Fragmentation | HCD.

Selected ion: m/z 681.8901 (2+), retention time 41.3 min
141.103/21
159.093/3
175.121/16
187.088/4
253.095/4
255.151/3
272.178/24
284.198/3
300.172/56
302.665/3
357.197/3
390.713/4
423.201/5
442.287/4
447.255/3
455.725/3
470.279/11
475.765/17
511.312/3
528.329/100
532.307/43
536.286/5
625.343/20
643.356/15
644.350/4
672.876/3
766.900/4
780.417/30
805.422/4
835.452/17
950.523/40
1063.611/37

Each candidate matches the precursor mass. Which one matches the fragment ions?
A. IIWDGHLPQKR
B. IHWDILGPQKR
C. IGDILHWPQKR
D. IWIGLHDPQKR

It is D, IWIGLHDPQKR. Compare the matched b and y ions: 6 for A, 4 for B, 4 for C and 14 for D.

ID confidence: confident, 99%
Peaks accounted for:
W immonium 159.093
y1 175.121
int(HD) 253.095
a2 272.178
int(IGL) 284.198
b2 300.172
int(WIG) 357.197
y6^2 390.713
int(GLHD) 423.201
a4 442.287
y7^2 447.255
b4 470.279
y8^2 475.765
y4 528.329
y9^2 532.307
y10^2 625.343
y5 643.356
y6 780.417
b7 835.452
y8 950.523
y9 1063.611